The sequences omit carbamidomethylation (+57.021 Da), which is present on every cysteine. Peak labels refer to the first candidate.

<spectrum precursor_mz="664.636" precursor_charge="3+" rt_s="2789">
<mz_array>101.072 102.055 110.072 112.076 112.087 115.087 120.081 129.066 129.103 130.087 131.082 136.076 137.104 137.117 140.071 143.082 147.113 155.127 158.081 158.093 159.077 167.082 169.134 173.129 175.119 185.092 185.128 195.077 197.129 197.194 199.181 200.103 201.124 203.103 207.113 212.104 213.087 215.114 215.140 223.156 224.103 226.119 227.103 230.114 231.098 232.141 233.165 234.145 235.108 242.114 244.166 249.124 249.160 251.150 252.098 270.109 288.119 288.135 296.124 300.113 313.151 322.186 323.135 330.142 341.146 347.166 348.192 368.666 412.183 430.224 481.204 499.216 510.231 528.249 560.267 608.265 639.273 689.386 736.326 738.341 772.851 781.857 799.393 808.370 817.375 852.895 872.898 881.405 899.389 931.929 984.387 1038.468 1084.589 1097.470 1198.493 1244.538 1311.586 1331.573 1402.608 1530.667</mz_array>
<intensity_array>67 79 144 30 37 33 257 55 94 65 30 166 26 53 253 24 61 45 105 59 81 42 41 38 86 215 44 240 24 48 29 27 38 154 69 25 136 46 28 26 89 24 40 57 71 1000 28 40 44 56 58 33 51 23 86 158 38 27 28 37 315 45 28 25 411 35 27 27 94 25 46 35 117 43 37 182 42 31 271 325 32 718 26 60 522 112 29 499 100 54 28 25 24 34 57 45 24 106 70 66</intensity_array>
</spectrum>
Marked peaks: GA-CO internal (101.072), a1+ (102.055), immonium R-NH3 (112.087), AA-CO internal (115.087), immonium F (120.081), GA internal (129.066), TG-CO internal (131.082), immonium Y (136.076), AA internal (143.082), y1-NH3+ (158.093), TG internal (159.077), y1+ (175.119), GAA internal (200.103), a2+ (203.103), SF-CO internal (207.113), TGA-H2O internal (212.104), b2-H2O+ (213.087), y2-NH3+ (215.114), PE internal (227.103), TGA internal (230.114), b2+ (231.098), y2+ (232.141), SF internal (235.108), b3-H2O+ (270.109), b3+ (288.119), y3-NH3+ (330.142), b4-H2O+ (341.146), y3+ (347.166), SFL internal (348.192), y6++ (368.666), b5-H2O+ (412.183), LCR internal (430.224), b6-H2O+ (499.216), y4+ (510.231), y8++ (528.249), y9++ (608.265), y5+ (639.273), y6+ (736.326), y11++ (738.341), y12-H2O++ (772.851), y12++ (781.857), y13-H2O++ (808.370), y13++ (817.375), y14++ (852.895), y15-NH3++ (872.898), y15++ (881.405), y7+ (899.389), y16++ (931.929), y8-NH3+ (1038.468), y9-NH3+ (1198.493), y10-NH3+ (1311.586)
Rank 1: ETGAASFLCRYPEYDGR
Conf.: 0.99
Mods: only the fixed ones; Chemical formula: C86H126N24O29S; Explained intensity: 68%; Measured neutral mass: 1990.886 Da; Stretches of unproven order: F7-L8

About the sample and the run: Organism of origin: Homo sapiens. Recorded for this sample: strain: HEK293; material: cells; extract: total proteome; method: SILAC labelling; fraction: 11. Proteins were cut into peptides with trypsin. Fragmentation type: HCD.